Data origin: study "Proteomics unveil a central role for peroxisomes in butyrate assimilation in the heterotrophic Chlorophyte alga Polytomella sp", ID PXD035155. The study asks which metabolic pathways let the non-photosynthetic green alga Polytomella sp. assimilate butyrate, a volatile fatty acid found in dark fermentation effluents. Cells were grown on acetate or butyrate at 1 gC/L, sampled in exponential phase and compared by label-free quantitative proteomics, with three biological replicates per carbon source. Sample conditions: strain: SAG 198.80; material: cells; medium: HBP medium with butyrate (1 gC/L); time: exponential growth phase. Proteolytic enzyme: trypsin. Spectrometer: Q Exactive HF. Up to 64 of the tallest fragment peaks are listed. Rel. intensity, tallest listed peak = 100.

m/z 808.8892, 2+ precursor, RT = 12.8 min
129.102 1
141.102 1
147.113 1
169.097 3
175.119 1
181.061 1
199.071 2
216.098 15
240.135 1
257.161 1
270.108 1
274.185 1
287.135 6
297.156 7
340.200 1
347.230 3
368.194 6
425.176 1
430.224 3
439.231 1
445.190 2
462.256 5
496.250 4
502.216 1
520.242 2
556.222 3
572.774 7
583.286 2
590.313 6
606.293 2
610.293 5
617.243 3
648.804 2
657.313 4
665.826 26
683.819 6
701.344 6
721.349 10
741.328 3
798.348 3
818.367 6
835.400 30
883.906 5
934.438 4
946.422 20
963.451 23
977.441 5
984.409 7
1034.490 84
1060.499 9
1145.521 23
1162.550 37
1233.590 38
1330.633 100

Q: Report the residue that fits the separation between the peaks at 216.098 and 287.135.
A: A gap of 71.037 fits alanine (A), residue mass 71.037.

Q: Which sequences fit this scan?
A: SQAPAQAQNMQDSLK (0.99)

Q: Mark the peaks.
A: y12+ at 1330.63, y9+ at 1034.49, y11+ at 1233.59, y10+ at 1162.55, y7+ at 835.40, y12++ at 665.83, y10-NH3+ at 1145.52, y8+ at 963.45, y8-NH3+ at 946.42, b2+ at 216.10, y6+ at 721.35, int(QAP) at 297.16, y10-H2O++ at 572.77, int(QAPA) at 368.19, y13++ at 701.34, y5+ at 590.31, y7-NH3+ at 818.37, b3+ at 287.14, int(PAQAQN) at 610.29, y4+ at 462.26, y12-NH3++ at 657.31, int(PAQAQ) at 496.25, y3+ at 347.23, int(AP) at 169.10, b6+ at 583.29, b2-NH3+ at 199.07, int(APA) at 240.14, y1-H2O+ at 129.10, int(AP-CO) at 141.10, y1+ at 147.11, b3-NH3+ at 270.11

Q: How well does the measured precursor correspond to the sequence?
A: The error is +0.9 ppm relative to the theoretical m/z of 808.8885.

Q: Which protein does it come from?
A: Acetohydroxy-acid reductoisomerase (PPAR00522_LOCUS1196, A0A7S0UNF4, Polytomella parva), residues 98 to 112.